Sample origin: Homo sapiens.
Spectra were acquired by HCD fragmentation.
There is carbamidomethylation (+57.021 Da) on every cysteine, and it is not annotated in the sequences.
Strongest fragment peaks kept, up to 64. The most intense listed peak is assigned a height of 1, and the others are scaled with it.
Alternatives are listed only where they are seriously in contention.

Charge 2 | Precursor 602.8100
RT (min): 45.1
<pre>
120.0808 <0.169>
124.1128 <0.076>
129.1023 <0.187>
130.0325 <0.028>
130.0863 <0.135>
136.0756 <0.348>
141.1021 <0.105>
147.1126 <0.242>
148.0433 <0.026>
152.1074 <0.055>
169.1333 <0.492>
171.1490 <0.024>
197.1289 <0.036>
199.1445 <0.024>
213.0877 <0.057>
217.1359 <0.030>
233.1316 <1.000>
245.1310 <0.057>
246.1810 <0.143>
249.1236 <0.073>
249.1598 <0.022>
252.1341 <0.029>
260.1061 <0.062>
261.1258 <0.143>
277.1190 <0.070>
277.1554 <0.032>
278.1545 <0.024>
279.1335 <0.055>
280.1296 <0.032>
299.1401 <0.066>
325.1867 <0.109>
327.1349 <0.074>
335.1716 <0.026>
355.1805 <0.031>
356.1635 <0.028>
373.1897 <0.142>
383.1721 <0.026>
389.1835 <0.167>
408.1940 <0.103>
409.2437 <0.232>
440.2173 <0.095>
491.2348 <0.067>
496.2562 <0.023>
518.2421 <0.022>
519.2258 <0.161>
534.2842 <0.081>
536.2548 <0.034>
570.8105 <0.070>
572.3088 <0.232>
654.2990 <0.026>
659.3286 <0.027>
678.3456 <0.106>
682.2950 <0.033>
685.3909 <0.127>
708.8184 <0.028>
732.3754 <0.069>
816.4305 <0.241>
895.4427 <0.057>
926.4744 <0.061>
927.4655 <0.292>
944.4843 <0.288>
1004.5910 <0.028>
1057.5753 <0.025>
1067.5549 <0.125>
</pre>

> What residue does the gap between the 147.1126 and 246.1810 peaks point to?
Here the gap is 99.0684, a match for valine (V) with its residue mass of 99.0684.

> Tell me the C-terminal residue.
Lysine, written K.

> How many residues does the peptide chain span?
9 residues long.

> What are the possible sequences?
1. M[Oxidation]IQMLYYVK - firm, 99%

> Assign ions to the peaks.
a2 = 233.13, imm. Y = 136.08, y7-NH3 = 927.47, y7 = 944.48, y1 = 147.11, y6 = 816.43, y3 = 409.24, y4 = 572.31, y1-H2O = 129.10, b3 = 389.18, y2 = 246.18, b2 = 261.13, internal IQM = 373.19, y1-NH3 = 130.09, y5 = 685.39, b3-CH4SO = 325.19, internal MLY = 408.19, internal LYY = 440.22, internal YY = 327.13, p-CH4SO^2 = 570.81, b6-CH4SO = 732.38, internal YY-CO = 299.14, internal QM = 260.11, internal ML = 245.13, b7-CH4SO = 895.44, b2-CH4SO = 197.13, internal QMLY = 536.25, internal LY = 277.16, internal ML-CO = 217.14, y8 = 1057.58, internal LY-CO = 249.16

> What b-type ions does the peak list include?
b2 and b3.